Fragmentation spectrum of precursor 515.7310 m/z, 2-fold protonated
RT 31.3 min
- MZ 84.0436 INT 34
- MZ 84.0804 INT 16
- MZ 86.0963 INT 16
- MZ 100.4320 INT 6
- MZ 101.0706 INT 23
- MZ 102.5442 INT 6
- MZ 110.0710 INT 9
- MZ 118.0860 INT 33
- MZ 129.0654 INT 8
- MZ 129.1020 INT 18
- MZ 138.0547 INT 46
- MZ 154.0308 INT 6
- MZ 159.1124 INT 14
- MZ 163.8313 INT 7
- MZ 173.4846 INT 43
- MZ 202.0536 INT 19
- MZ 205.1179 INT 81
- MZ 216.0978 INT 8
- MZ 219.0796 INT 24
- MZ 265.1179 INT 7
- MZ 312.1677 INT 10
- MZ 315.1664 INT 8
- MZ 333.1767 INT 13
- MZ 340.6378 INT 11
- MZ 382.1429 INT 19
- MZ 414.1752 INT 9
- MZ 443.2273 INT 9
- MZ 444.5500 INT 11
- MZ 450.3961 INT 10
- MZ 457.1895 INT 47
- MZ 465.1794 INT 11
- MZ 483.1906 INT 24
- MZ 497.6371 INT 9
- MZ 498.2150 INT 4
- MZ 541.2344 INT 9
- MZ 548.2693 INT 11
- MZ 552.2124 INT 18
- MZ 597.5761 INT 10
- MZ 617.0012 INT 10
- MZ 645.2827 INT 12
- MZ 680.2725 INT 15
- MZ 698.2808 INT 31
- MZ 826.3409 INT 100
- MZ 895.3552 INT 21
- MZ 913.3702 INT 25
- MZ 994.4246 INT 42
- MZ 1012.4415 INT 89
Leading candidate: AM(ox)YTSQQSV
Estimated probability: 0.99
Elemental formula: C42H67N11O17S
Explained intensity: 51%
Backbone bonds with an ion: 6 of 8
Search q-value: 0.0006
Taxon: Homo sapiens
Neutral mass: 1029.447 Da
Peak labels: 84.0436: Imm-Q-17, 101.0706: Imm-Q, 118.0860: y(1), 205.1179: y(2), 216.0978: internal-SQ, 219.0796: b(2), 265.1179: internal-YT, 315.1664: y(3)-18, 333.1767: y(3), 382.1429: b(3), 443.2273: y(4)-18, 465.1794: b(4)-18, 483.1906: b(4), 548.2693: y(5), 552.2124: b(5)-18, 680.2725: b(6)-18, 698.2808: b(6), 826.3409: b(7), 895.3552: b(8)-18, 913.3702: b(8)

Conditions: The sample was prepared from Homo sapiens. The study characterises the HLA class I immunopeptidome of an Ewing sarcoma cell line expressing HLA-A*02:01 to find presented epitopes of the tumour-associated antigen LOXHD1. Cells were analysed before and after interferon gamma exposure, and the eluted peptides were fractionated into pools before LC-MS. Conditions of this sample: run type: fraction series; strain: SK-N-MC expressing HLA-A*02:01; material: cells; health: Ewing sarcoma; treatment: untreated; extract: HLA class I peptides (bb7.2 immunoprecipitation); fraction: 10. Note that the peptides were measured with no protease digestion. Mass spectrometer: Orbitrap Fusion.